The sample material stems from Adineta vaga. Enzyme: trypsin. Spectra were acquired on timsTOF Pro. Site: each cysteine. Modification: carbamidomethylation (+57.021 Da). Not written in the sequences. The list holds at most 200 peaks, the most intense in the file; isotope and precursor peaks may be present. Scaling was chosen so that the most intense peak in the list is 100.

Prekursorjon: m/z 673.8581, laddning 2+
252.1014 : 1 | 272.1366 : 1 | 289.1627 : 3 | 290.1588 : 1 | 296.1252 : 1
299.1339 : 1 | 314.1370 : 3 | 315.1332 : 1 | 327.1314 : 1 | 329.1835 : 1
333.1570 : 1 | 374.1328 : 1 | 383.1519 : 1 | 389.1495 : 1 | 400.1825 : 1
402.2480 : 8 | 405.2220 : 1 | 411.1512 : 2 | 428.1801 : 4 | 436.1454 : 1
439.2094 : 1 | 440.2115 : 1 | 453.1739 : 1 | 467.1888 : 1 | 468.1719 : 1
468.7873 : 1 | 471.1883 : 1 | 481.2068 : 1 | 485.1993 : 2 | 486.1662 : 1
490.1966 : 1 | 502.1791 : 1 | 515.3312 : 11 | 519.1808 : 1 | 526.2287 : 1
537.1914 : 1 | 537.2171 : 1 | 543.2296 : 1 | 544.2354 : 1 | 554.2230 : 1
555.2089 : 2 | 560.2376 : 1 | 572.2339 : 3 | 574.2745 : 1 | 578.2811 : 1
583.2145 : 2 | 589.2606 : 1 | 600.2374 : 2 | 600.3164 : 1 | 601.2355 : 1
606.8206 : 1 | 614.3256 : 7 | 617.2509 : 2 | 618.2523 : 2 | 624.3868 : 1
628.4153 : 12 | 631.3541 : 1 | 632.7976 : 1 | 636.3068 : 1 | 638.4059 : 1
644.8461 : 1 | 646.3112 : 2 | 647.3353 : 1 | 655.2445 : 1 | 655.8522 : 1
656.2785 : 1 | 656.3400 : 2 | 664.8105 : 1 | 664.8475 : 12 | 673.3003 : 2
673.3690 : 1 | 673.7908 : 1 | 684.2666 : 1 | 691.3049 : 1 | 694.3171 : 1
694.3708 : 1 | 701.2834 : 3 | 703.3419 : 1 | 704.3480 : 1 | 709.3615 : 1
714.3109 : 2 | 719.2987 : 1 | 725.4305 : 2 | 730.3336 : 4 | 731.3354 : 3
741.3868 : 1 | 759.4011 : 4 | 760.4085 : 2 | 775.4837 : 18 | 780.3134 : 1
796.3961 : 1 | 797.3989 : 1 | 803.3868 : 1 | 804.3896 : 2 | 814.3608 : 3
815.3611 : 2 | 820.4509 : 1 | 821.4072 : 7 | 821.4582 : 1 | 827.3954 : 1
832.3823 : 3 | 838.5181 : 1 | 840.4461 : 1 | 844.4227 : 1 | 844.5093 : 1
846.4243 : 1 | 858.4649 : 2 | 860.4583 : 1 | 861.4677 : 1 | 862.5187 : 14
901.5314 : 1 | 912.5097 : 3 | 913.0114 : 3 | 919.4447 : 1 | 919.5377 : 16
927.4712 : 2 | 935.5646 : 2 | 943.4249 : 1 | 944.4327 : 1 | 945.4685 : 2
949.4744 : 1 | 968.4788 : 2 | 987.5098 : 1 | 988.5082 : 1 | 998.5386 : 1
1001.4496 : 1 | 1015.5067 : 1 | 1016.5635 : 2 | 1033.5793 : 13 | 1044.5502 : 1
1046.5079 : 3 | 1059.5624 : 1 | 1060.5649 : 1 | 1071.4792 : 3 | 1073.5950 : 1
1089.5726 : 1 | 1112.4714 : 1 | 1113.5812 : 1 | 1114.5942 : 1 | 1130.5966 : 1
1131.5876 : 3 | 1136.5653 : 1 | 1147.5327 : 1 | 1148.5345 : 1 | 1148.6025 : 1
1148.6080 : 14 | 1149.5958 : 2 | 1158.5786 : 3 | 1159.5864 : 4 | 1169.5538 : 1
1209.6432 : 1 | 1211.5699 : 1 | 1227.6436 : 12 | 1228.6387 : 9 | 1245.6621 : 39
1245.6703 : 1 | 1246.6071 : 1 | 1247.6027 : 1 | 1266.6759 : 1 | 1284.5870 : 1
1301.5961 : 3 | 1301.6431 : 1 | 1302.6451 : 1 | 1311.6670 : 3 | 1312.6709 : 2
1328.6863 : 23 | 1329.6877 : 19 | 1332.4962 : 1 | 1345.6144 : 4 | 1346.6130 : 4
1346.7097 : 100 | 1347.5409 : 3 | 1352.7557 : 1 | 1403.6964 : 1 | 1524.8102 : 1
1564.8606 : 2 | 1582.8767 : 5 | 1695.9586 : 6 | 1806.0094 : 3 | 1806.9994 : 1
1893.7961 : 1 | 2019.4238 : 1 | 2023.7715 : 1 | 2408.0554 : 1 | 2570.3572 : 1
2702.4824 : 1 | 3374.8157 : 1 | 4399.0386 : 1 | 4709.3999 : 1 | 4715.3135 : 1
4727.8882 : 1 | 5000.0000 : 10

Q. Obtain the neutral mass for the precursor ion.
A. Using (m/z − 1.00728) × 2, the mass is 1345.702 Da.

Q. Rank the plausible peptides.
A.
#1 TPDNGSFIIINR: 99%

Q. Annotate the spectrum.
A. y2-NH3 272.1366, y2 289.1627, b3-H2O 296.1252, b3 314.1370, int(PDN) 327.1314, int(DNGS) 374.1328, a4 400.1825, y3 402.2480, b4-NH3 411.1512, b4 428.1801, b5-H2O 467.1888, b5-NH3 468.1719, b5 485.1993, y4 515.3312, a6 544.2354, b6-H2O 554.2230, b6-NH3 555.2089, b6 572.2339, y11-H2O 2+ 614.3256, int(PDNGSF) 618.2523, y5 628.4153, p-H2O 2+ 664.8475, a7 691.3049, b7-H2O 701.2834, b7 719.2987, y6 775.4837, a8 804.3896, b8 832.3823, y7-H2O 844.5093, y7 862.5187, y8-H2O 901.5314, y8 919.5377, b9 945.4685, y9-NH3 1016.5635, y9 1033.5793, y10-H2O 1130.5966, y10-NH3 1131.5876, y10 1148.6080, y11-H2O 1227.6436, y11-H2O 13C 1228.6387, y11 1245.6621, p 1346.7097

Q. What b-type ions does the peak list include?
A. b3, b4, b5, b6, b7, b8 and b9.

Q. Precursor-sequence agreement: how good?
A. Calc. m/z 673.8568, error +2.0 ppm.

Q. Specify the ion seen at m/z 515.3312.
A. The m/z 515.3312 peak is y4, meaning the last 4 residues (IINR), charge 1+.